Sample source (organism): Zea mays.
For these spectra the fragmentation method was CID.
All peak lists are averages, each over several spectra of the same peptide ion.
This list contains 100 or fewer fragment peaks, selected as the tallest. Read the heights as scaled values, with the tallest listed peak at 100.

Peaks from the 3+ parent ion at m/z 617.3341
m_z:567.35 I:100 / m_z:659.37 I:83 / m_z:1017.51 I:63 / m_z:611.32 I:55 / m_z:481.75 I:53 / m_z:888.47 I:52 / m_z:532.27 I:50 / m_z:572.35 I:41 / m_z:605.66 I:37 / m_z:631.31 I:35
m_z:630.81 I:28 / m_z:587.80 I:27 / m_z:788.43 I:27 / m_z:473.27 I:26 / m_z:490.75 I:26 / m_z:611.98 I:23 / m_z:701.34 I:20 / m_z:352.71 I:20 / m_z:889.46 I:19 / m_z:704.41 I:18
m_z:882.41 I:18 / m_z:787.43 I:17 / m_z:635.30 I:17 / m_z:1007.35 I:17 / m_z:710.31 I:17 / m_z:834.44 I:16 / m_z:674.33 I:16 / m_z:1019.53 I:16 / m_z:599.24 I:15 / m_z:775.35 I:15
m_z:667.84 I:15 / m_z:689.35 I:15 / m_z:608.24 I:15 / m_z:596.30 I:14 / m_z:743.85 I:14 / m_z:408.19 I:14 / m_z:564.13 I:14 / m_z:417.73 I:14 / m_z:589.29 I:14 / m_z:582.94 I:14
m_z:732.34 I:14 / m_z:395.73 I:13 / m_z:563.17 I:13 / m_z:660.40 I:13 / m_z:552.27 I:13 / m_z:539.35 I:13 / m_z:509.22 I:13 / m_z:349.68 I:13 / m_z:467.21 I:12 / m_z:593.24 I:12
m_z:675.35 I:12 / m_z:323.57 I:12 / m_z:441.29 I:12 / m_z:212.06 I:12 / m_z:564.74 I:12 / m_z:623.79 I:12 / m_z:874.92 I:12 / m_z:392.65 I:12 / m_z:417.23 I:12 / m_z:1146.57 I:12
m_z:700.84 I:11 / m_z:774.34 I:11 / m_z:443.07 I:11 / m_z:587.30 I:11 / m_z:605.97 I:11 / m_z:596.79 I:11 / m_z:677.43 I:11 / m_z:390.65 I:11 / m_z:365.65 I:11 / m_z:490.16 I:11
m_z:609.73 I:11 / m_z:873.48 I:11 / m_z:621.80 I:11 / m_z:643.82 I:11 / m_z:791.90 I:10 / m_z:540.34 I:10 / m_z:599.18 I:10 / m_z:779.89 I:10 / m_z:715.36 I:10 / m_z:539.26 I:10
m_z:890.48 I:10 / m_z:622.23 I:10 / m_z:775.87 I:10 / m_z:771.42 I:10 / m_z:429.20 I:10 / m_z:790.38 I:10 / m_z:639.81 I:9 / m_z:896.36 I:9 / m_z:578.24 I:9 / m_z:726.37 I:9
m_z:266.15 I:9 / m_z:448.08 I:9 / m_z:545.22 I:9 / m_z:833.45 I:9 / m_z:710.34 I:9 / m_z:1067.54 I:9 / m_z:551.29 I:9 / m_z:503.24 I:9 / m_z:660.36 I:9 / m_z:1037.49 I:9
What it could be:
1. RPLTVHEETQSVGQLR 99%
Modifications: none
Chemical formula: C78H132N26O26
Theoretical neutral mass: 1848.9806 Da
Bonds covered: 8 of 15
Peak identities:
mz,ion
352.71,b6^2
473.27,y4
481.75,b8^2
532.27,b9^2
539.35,a5
567.35,b5
572.35,y5
587.30,b10-H2O^2
596.30,b10^2
611.32,prec-H2O^3
630.81,b11-H2O^2
631.31,b11-H2O^2 iso1
639.81,b11^2
659.37,y6
660.36,y6 iso1
689.35,b12^2
704.41,b6
787.43,y7
833.45,b7
888.47,y8
889.46,y8 iso1
1017.51,y9
1146.57,y10